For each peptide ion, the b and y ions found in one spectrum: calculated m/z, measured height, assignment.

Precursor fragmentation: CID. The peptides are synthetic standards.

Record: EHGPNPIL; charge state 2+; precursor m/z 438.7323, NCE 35
132.102 60 y1
211.095 36 b4++
245.186 48 y2
316.643 241 b6++
324.130 24 b3
342.239 144 y3
373.185 999 b7++
374.211 277 y7++
421.183 193 b4
535.226 132 b5
632.279 60 b6
745.363 205 b7

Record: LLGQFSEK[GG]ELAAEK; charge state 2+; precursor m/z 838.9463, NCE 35
276.155 60 y2
284.197 10 b3
347.193 270 y3
412.255 80 b4
418.230 310 y4
516.272 10 y8++
531.314 300 y5
559.324 110 b5
630.335 10 b10++
633.322 140 y10++
646.356 20 b6
660.356 260 y6
697.352 70 y11++
701.372 30 b12++
725.862 829 y12++
765.894 20 b13++
775.398 70 b7
782.404 999 y13++
902.494 290 y7
1017.536 100 b8
1031.537 200 y8
1118.569 789 y9
1146.579 110 b9
1259.663 140 b10
1265.637 519 y10
1330.700 200 b11
1393.696 20 y11
1401.737 120 b12
1450.717 130 y12
1530.780 80 b13

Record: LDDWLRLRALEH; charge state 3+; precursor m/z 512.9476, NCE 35
156.077 40 y1
199.605 10 y3++
229.118 30 b2
313.174 10 y5++
344.145 30 b3
369.716 20 y6++
398.203 290 y3
400.208 90 b6++
447.767 230 y7++
456.751 90 b7++
469.241 90 y4
504.309 280 y8++
530.225 20 b4
534.801 30 b8++
570.320 40 b9++
597.349 200 y9++
625.342 20 y5
626.862 70 b10++
643.309 50 b5
654.862 260 y10++
691.383 999 b11++
712.376 320 y11++
799.410 20 b6
894.527 50 y7
912.494 10 b7

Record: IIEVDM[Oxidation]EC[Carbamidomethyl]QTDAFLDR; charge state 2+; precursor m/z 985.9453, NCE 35
290.146 130 y2
356.218 160 b3
403.230 599 y3
455.286 90 b4
550.298 999 y4
570.313 100 b5
621.336 619 y5
701.292 90 y11++
717.349 100 b6
736.362 589 y6
758.806 150 y12++
808.340 599 y13++
837.410 749 y7
846.391 340 b7
872.861 819 y14++
929.403 140 y15++
965.469 440 y8
1006.422 110 b8
1125.499 849 y9
1134.481 270 b9
1235.528 220 b10
1254.542 480 y10
1350.555 300 b11
1401.577 410 y11
1421.592 420 b12
1516.604 769 y12
1568.661 400 b13
1615.673 240 y13
1681.745 190 b14
1744.715 100 y14
1796.772 130 b15

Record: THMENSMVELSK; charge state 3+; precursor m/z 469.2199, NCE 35
147.113 20 y1
234.145 40 y2
239.114 50 b2
288.174 140 y5++
307.124 30 b5++
347.229 80 y3
350.640 160 b6++
353.694 140 y6++
370.154 50 b3
397.210 80 y7++
416.160 330 b7++
454.231 70 y8++
476.271 310 y4
499.197 20 b4
518.753 30 y9++
530.215 50 b9++
575.340 999 y5
584.273 60 y10++
586.757 170 b10++
613.240 70 b5
630.273 40 b11++
652.802 20 y11++
700.272 200 b6
706.380 140 y6
793.412 20 y7
831.312 70 b7

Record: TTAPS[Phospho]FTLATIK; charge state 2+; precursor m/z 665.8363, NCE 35
203.103 10 b2
260.197 40 y2
274.140 20 b3
361.245 50 y3
371.193 20 b4
432.282 90 y4
480.744 60 y8++
529.270 999 y9++
538.191 120 b5
545.366 30 y5
564.789 480 y10++
615.312 20 y11++
646.413 100 y6
685.259 10 b6
793.482 60 y7
960.480 50 y8
1057.533 290 y9
1071.476 20 b10
1128.570 50 y10
1184.560 20 b11

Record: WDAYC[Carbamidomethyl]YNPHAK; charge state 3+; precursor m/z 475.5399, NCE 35
218.150 33 y2
226.634 67 y4++
302.114 133 b2
365.188 67 y6++
373.151 33 b3
445.203 166 y7++
452.262 366 y4
526.735 300 y8++
536.214 67 b4
562.253 999 y9++
566.305 133 y5
619.767 799 y10++
639.753 100 b10++
696.245 67 b5
729.368 100 y6
889.398 33 y7

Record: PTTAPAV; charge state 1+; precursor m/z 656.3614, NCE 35
189.123 10 y2
199.108 30 b2
286.176 999 y3
300.155 100 b3
357.213 190 y4
371.193 959 b4
458.261 140 y5
468.245 150 b5
539.282 420 b6
559.309 50 y6

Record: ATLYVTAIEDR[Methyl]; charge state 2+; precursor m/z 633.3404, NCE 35
189.135 20 y1
286.176 40 b3
304.162 120 y2
433.204 400 y3
449.239 170 b4
490.756 20 y8++
546.288 569 y4
547.298 290 y9++
548.308 460 b5
597.822 10 y10++
617.325 470 y5
649.356 110 b6
718.373 999 y6
720.393 220 b7
817.441 569 y7
833.477 180 b8
962.519 100 b9
980.505 380 y8
1077.546 30 b10
1093.589 80 y9

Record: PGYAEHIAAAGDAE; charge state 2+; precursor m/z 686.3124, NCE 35
219.098 50 y2
318.145 30 b3
334.124 10 y3
389.182 40 b4
391.146 60 y4
427.704 20 y9++
455.725 60 b9++
462.183 190 y5
491.243 60 b10++
492.225 20 y10++
518.225 70 b5
519.754 60 b11++
527.744 50 y11++
533.220 240 y6
577.267 999 b12++
604.257 330 y7
612.786 629 b13++
637.786 150 y13++
655.283 230 b6
717.341 100 y8
768.367 380 b7
839.405 270 b8
854.400 110 y9
910.442 380 b9
981.479 440 b10
983.443 60 y10
1038.500 100 b11
1054.480 40 y11
1153.527 140 b12
1217.543 30 y12
1224.564 50 b13
1274.565 20 y13

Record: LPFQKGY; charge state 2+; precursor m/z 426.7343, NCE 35
182.081 20 y1
211.144 50 b2
239.103 20 y2
321.666 80 y5++
367.198 20 y3
370.192 999 y6++
495.256 30 y4
614.366 20 b5
642.325 200 y5
671.388 10 b6
739.377 130 y6